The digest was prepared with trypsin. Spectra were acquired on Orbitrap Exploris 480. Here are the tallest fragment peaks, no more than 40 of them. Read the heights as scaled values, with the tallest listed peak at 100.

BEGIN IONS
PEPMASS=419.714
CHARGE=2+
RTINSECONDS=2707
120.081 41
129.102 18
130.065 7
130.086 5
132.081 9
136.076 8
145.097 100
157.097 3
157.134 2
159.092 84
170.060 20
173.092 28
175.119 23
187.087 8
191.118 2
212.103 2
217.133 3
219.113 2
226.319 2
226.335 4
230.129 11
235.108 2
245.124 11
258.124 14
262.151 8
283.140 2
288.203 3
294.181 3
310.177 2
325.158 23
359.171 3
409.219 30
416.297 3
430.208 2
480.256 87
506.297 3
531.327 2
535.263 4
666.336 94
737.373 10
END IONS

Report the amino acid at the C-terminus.
Arginine (R)

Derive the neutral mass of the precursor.
Using (m/z − 1.00728) × 2, the mass is 837.413 Da.

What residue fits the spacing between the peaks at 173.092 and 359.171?
The distance between the peaks is 186.079, which fits the residue mass of tryptophan (W), 186.079.

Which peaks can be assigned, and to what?
120.08 [immonium F] | 145.10 [a_2] | 159.09 [immonium W] | 173.09 [b_2] | 175.12 [y_1] | 191.12 [int AF-CO] | 219.11 [int AF] | 230.13 [int AW-CO] | 235.11 [int FS] | 245.12 [y_2-NH3] | 258.12 [int AW] | 262.15 [y_2] | 325.16 [y_5-NH3(2+)] | 359.17 [b_3] | 409.22 [y_3] | 430.21 [b_4] | 480.26 [y_4] | 666.34 [y_5] | 737.37 [y_6]

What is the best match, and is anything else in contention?
TAWAFSR
Confidence: 99%

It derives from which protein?
Lactoylglutathione lyase (Glo1, Q6P7Q4), residues 89 to 95.

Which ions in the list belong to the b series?
b2, b3 and b4.